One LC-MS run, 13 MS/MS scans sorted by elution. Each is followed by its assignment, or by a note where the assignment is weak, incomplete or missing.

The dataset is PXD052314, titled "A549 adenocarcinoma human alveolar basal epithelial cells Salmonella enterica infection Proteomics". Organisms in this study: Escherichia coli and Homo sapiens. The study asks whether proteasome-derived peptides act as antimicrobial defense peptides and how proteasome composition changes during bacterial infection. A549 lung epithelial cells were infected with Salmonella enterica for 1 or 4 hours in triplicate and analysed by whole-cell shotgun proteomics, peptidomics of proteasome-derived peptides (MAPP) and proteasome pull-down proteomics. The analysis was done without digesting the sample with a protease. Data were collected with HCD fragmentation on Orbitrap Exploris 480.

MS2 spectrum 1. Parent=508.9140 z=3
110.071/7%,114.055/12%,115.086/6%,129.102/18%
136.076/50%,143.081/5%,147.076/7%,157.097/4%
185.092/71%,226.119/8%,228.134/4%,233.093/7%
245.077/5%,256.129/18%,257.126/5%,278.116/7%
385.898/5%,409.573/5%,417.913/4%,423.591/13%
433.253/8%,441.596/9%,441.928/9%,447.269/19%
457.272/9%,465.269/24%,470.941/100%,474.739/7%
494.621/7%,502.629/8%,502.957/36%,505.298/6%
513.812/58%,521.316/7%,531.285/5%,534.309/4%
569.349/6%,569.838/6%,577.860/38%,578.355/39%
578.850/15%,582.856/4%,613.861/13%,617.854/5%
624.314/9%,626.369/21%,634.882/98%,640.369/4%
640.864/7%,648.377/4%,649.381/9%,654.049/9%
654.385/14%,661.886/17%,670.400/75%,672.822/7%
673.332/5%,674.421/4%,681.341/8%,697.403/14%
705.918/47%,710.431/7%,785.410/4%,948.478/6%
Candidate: YNGEIYNHKKMQ
Match confidence: very likely
Source protein: Asparagine synthetase [glutamine-hydrolyzing] (ASNS, P08243); Residues: 74-85
Explained peaks:
m/z 147.08: y1
m/z 534.31: y4
m/z 785.41: y6
m/z 948.48: y7
m/z 474.74: y7^2
m/z 531.29: y8^2
m/z 681.34: y11^2
m/z 278.12: b2
m/z 624.31: b10^2
m/z 672.82: y11-NH3^2
m/z 110.07: immonium H
m/z 136.08: immonium Y

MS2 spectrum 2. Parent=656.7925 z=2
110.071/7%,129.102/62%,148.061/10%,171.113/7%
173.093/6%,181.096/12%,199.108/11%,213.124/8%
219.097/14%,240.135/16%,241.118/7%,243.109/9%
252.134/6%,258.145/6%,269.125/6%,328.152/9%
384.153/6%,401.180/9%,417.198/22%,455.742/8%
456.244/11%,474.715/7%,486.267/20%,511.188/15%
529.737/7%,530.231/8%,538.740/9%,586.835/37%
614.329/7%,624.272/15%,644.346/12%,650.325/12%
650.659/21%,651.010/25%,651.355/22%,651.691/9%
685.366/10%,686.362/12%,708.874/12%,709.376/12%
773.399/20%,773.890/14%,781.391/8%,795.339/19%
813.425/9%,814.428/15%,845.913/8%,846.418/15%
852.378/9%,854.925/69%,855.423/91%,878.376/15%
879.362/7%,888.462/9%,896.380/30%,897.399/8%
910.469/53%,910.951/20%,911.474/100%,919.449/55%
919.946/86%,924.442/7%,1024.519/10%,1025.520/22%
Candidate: SGNHDIGNTPTAE
Match confidence: very likely
Source protein: Serine/threonine-protein phosphatase CPPED1 (CPPED1, Q9BRF8); Residues: 125-137
Explained peaks:
m/z 148.06: y1
m/z 219.10: y2
m/z 417.20: y4
m/z 511.19: b5
m/z 624.27: b6
m/z 795.34: b8
m/z 896.38: b9
m/z 878.38: b9-H2O
m/z 879.36: b9-NH3
m/z 538.74: b11-H2O^2
m/z 110.07: immonium H

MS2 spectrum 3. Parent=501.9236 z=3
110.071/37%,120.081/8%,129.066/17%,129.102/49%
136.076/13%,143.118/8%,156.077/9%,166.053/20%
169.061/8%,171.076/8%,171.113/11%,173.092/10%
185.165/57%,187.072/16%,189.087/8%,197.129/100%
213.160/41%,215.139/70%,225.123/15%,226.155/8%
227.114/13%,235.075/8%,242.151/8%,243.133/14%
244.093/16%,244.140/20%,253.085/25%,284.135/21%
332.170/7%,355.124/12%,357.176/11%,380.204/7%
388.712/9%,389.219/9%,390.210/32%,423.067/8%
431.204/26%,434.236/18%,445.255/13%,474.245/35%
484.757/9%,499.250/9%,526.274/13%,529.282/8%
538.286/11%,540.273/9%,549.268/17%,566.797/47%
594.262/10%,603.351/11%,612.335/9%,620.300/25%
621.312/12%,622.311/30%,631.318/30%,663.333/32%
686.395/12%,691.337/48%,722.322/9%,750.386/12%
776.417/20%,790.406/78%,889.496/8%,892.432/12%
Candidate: EIEGGEIIHNKHAG
Match confidence: near certain
Source protein: ARL14 effector protein (ARL14EP, Q8N8R7); Residues: 247-260
Explained peaks:
m/z 284.14: y3
m/z 526.27: y5
m/z 663.33: y6
m/z 332.17: y6^2
m/z 776.42: y7
m/z 388.71: y7^2
m/z 889.50: y8
m/z 445.26: y8^2
m/z 538.29: y10^2
m/z 566.80: y11^2
m/z 631.32: y12^2
m/z 243.13: b2
m/z 129.07: y2-H2O
m/z 529.28: y10-H2O^2
m/z 622.31: y12-H2O^2
m/z 225.12: b2-H2O
m/z 215.14: a2
m/z 244.09: internal EGG
m/z 357.18: internal IEGG
m/z 380.20: internal HNK
m/z 110.07: immonium H

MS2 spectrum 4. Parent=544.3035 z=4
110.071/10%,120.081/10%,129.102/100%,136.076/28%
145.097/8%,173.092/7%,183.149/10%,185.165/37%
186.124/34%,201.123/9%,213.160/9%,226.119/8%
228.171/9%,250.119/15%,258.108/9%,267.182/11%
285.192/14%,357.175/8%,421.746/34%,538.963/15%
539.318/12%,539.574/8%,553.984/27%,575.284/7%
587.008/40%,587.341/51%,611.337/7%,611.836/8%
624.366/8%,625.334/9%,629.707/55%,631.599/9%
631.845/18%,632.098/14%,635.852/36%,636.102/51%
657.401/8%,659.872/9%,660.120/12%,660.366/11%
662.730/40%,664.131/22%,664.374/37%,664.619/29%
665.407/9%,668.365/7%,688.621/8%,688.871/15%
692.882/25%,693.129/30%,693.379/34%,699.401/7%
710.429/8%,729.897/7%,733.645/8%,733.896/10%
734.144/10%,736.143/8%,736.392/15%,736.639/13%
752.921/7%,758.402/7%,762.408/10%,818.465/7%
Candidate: ATALKDVVKVGAVDADKHHSL
Match confidence: toss-up
Explained peaks:
m/z 575.28: y11^2
m/z 688.87: y13^2
m/z 173.09: b2
m/z 699.40: b7
m/z 201.12: y2-H2O
m/z 729.90: y14-NH3^2
m/z 226.12: b3-H2O
m/z 145.10: a2
m/z 110.07: immonium H

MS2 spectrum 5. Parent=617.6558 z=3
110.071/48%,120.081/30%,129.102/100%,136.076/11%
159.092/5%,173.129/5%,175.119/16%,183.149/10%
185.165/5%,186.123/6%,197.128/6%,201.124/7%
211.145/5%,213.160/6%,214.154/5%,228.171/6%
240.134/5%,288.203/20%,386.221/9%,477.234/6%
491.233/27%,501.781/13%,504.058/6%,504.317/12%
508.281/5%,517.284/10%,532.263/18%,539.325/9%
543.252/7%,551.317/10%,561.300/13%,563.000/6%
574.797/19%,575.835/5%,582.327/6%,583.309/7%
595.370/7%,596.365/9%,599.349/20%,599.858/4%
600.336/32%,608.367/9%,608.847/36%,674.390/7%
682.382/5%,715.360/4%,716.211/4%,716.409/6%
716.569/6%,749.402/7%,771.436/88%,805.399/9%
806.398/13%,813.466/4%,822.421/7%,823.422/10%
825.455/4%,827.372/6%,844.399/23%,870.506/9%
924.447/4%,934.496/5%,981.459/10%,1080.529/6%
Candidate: KNMQNVEHVPLSLDRA
Match confidence: very likely
Source protein: Proteasome subunit beta type-1 (PSMB1, P20618); Residues: 184-199
Explained peaks:
m/z 561.30: y5
m/z 674.39: y6
m/z 771.44: y7
m/z 386.22: y7^2
m/z 870.51: y8
m/z 715.36: b6
m/z 844.40: b7
m/z 981.46: b8
m/z 491.23: b8^2
m/z 1080.53: b9
m/z 827.37: b7-NH3
m/z 110.07: immonium H

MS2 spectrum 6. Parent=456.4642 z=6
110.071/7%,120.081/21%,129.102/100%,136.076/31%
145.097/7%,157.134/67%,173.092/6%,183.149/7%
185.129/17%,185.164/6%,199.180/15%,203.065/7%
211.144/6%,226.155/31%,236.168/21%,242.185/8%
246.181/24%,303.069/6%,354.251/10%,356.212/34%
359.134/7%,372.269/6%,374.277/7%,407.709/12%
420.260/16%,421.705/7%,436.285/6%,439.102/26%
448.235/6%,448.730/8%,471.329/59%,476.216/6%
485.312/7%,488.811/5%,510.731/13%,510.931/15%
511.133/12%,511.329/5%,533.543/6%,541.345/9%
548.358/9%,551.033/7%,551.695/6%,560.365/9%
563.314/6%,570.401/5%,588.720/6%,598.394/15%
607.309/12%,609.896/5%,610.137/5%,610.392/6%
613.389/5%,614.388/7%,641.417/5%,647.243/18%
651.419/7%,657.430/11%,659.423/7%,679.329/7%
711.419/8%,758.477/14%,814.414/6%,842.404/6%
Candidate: ALIKDKILFKTRPKPIITSVPKKV
Match confidence: very likely
Source protein: Chromosome transmission fidelity protein 8 homolog (CHTF8, P0CG13); Residues: 98-121
Explained peaks:
m/z 246.18: y2
m/z 374.28: y3
m/z 471.33: y4
m/z 236.17: y4^2
m/z 570.40: y5
m/z 657.43: y6
m/z 758.48: y7
m/z 436.29: y8^2
m/z 651.42: y17^3
m/z 185.13: b2
m/z 551.70: b14^3
m/z 157.13: a2
m/z 354.25: internal PKK
m/z 485.31: internal IKDK
m/z 120.08: immonium F

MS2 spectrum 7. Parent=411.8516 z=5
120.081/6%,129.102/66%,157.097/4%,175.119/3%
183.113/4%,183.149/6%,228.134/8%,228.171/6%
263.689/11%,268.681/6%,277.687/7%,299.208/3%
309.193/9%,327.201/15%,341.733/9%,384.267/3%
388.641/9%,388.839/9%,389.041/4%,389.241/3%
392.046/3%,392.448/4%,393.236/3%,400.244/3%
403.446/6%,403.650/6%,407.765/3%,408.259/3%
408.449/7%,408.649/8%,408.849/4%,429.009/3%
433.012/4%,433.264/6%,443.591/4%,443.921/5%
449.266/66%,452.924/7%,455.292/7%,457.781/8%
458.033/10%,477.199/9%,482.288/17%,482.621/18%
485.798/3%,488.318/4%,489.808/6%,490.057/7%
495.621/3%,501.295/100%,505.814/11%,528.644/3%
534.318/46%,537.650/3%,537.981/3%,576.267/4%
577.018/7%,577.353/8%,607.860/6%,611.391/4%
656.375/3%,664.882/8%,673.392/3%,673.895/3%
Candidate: (ac)-GKVKVGVNGFGRIGRLVTR
Match confidence: near certain
Source protein: Glyceraldehyde-3-phosphate dehydrogenase (GAPDH, P04406); Residues: 2-20
Explained peaks:
m/z 175.12: y1
m/z 488.32: y4
m/z 407.77: y7^2
m/z 673.39: y12^2
m/z 449.27: y12^3
m/z 482.29: y13^3
m/z 501.30: y14^3
m/z 534.32: y15^3
m/z 577.02: y16^3
m/z 392.05: y18^5
m/z 228.13: b2
m/z 327.20: b3
m/z 455.29: b4
m/z 277.69: b5^2
m/z 611.39: b6
m/z 505.81: y9-NH3^2
m/z 607.86: y11-NH3^2
m/z 664.88: y12-NH3^2
m/z 309.19: b3-H2O
m/z 268.68: b5-H2O^2
m/z 299.21: a3
m/z 408.45: precursor-NH3^5
m/z 129.10: internal VG-CO
m/z 157.10: internal VG
m/z 228.17: internal KV
m/z 120.08: immonium F
m/z 408.65: precursor-NH3^5 13C
m/z 408.85: precursor-NH3^5 13C2
m/z 482.62: y13^3 13C
m/z 577.35: y16^3 13C
m/z 673.90: y12^2 13C

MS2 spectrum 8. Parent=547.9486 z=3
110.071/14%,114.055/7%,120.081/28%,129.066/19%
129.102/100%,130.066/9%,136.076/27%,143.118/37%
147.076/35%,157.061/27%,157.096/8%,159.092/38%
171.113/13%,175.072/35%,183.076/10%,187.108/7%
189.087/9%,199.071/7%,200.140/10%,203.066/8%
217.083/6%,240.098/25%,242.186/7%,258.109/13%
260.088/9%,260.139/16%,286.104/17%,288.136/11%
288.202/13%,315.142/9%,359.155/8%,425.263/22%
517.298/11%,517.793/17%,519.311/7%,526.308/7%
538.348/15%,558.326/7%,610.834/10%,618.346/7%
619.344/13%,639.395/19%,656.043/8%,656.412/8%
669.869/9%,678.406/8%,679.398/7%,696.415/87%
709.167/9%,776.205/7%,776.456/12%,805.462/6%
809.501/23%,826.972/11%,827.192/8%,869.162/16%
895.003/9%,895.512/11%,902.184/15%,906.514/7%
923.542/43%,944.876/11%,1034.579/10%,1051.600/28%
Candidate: SSETWQNLGTLHRL
Match confidence: near certain
Source protein: Putative protein-lysine deacylase ABHD14B (ABHD14B, Q96IU4); Residues: 44-57
Explained peaks:
m/z 288.20: y2
m/z 425.26: y3
m/z 538.35: y4
m/z 639.40: y5
m/z 696.42: y6
m/z 809.50: y7
m/z 923.54: y8
m/z 1051.60: y9
m/z 526.31: y9^2
m/z 619.34: y10^2
m/z 669.87: y11^2
m/z 175.07: b2
m/z 678.41: y6-H2O
m/z 906.51: y8-NH3
m/z 1034.58: y9-NH3
m/z 517.30: y9-H2O^2
m/z 517.79: y9-NH3^2
m/z 610.83: y10-NH3^2
m/z 157.06: b2-H2O
m/z 286.10: b3-H2O
m/z 147.08: a2
m/z 143.12: internal LG-CO
m/z 171.11: internal LG
m/z 189.09: internal SE-CO
m/z 199.07: internal SE-H2O
m/z 217.08: internal SE
m/z 260.14: internal TW-CO
m/z 288.14: internal TW
m/z 110.07: immonium H
m/z 159.09: immonium W

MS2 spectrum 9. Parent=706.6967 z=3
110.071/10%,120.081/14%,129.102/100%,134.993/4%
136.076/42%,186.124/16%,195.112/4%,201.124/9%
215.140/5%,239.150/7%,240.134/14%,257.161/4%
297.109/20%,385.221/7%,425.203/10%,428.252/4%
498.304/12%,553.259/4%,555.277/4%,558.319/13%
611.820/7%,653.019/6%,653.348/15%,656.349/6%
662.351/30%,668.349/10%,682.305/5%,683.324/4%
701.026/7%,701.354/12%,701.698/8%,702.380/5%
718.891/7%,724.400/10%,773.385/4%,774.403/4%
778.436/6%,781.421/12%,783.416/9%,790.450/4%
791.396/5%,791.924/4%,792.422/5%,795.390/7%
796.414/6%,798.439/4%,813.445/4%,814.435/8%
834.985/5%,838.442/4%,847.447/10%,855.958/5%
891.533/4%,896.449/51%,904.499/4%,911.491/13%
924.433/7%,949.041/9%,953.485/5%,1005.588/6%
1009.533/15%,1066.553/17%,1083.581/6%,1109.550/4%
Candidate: DLRLPEGDLGKEIEQKYD
Match confidence: near certain
Explained peaks:
m/z 297.11: y2
m/z 425.20: y3
m/z 553.26: y4
m/z 682.31: y5
m/z 795.39: y6
m/z 924.43: y7
m/z 1109.55: y9
m/z 555.28: y9^2
m/z 611.82: y10^2
m/z 385.22: b3
m/z 498.30: b4
m/z 724.40: b6
m/z 781.42: b7
m/z 896.45: b8
m/z 1009.53: b9
m/z 1066.55: b10
m/z 662.35: b12^2
m/z 718.89: b13^2
m/z 783.42: b14^2
m/z 847.45: b15^2
m/z 911.49: b16^2
m/z 653.35: b12-H2O^2
m/z 774.40: b14-H2O^2
m/z 838.44: b15-H2O^2
m/z 201.12: a2
m/z 701.03: precursor-NH3^3
m/z 186.12: internal GK
m/z 257.16: internal QK
m/z 428.25: internal LGKE
m/z 136.08: immonium Y

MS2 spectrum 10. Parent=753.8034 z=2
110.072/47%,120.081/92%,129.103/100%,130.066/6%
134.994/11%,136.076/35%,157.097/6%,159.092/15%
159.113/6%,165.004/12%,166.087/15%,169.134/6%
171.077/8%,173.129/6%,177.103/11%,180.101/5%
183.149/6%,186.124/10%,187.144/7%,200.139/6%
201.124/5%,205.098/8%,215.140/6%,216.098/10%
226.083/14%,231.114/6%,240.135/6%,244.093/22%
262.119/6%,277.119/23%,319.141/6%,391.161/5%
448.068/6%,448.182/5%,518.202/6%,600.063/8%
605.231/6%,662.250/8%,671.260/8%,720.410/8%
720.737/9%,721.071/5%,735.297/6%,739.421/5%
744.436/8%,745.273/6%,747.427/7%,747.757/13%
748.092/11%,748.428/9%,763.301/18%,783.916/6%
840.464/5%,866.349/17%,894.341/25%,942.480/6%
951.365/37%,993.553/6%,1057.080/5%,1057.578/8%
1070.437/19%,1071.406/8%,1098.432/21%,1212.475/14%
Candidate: DRDMSGTMGFNEF
Match confidence: near certain
Source protein: Sorcin (SRI, P30626); Residues: 83-95
Explained peaks:
m/z 166.09: y1
m/z 518.20: b4
m/z 605.23: b5
m/z 662.25: b6
m/z 763.30: b7
m/z 894.34: b8
m/z 951.37: b9
m/z 1098.43: b10
m/z 1212.48: b11
m/z 671.26: b12^2
m/z 277.12: y2-H2O
m/z 391.16: y3-H2O
m/z 866.35: a8
m/z 1070.44: a10
m/z 319.14: internal GFN
m/z 448.18: internal GFNE
m/z 120.08: immonium F

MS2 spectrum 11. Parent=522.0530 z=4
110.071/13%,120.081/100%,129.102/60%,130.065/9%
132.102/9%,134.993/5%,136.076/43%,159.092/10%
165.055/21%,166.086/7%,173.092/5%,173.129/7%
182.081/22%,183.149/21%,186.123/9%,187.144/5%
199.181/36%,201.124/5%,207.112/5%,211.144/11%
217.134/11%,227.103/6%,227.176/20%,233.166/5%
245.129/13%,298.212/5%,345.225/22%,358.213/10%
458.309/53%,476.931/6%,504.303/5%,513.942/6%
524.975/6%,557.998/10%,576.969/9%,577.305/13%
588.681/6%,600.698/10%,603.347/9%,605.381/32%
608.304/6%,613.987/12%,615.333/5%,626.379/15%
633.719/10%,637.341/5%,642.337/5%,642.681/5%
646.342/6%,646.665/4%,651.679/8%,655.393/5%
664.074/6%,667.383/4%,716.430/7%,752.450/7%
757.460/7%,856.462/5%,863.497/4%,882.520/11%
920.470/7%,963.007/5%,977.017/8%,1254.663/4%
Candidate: LLAYKIKYPENFFLLRG
Match confidence: very likely
Explained peaks:
m/z 345.23: y3
m/z 458.31: y4
m/z 605.38: y5
m/z 752.45: y6
m/z 227.18: b2
m/z 298.21: b3
m/z 667.38: b11^2
m/z 199.18: a2
m/z 120.08: immonium F
m/z 136.08: immonium Y

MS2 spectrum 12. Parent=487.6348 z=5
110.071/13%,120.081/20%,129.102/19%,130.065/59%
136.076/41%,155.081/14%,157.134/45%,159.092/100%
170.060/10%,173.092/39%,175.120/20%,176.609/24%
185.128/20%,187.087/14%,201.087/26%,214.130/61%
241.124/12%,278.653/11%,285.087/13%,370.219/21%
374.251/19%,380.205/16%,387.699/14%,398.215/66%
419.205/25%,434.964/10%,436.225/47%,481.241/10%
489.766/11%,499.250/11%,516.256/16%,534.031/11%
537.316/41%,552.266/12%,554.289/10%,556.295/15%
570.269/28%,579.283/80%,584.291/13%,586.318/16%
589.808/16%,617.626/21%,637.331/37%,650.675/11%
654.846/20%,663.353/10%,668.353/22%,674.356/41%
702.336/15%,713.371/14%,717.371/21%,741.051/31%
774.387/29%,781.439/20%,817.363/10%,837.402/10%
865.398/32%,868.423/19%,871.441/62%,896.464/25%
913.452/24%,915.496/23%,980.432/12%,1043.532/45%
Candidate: RGPSWDPFRDWYPHSRLFD
Match confidence: very likely
Source protein: Heat shock protein beta-1 (HSPB1, P04792); Residues: 12-30
Explained peaks:
m/z 637.33: y5
m/z 774.39: y6
m/z 387.70: y6^2
m/z 871.44: y7
m/z 436.23: y7^2
m/z 868.42: y13^2
m/z 579.28: y13^3
m/z 617.63: y14^3
m/z 214.13: b2
m/z 398.22: b4
m/z 584.29: b5
m/z 380.21: b4-H2O
m/z 370.22: a4
m/z 556.30: a5
m/z 419.21: internal FRD
m/z 516.26: internal DPFR
m/z 702.34: internal PFRDW
m/z 865.40: internal PFRDWY
m/z 110.07: immonium H
m/z 120.08: immonium F
m/z 136.08: immonium Y
m/z 159.09: immonium W

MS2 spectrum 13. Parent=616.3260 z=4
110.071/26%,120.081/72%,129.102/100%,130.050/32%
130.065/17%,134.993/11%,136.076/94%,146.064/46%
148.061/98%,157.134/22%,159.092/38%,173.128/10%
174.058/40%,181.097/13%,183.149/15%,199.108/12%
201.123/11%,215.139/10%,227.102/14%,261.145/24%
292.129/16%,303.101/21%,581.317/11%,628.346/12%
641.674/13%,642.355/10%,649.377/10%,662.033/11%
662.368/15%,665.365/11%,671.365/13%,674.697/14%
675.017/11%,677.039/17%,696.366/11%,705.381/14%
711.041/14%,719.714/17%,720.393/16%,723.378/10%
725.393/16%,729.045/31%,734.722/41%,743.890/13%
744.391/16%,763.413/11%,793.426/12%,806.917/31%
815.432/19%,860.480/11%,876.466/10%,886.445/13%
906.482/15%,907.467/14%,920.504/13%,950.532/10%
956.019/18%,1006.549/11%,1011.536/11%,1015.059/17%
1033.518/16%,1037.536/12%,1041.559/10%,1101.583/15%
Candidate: (ac)-MEIIRSNFKSNLHKVYQAIE
Match confidence: near certain
Source protein: Poly(A)-specific ribonuclease PARN (PARN, O95453); Residues: 1-20
Explained peaks:
m/z 148.06: y1
m/z 261.15: y2
m/z 174.06: b1
m/z 303.10: b2
m/z 886.45: b7
m/z 1033.52: b8
m/z 806.92: b13^2
m/z 920.50: b15^2
m/z 711.04: b17^3
m/z 1101.58: b18^2
m/z 734.72: b18^3
m/z 130.05: y1-H2O
m/z 1015.06: y17-H2O^2
m/z 146.06: a1
m/z 292.13: internal YQ
m/z 110.07: immonium H
m/z 120.08: immonium F
m/z 136.08: immonium Y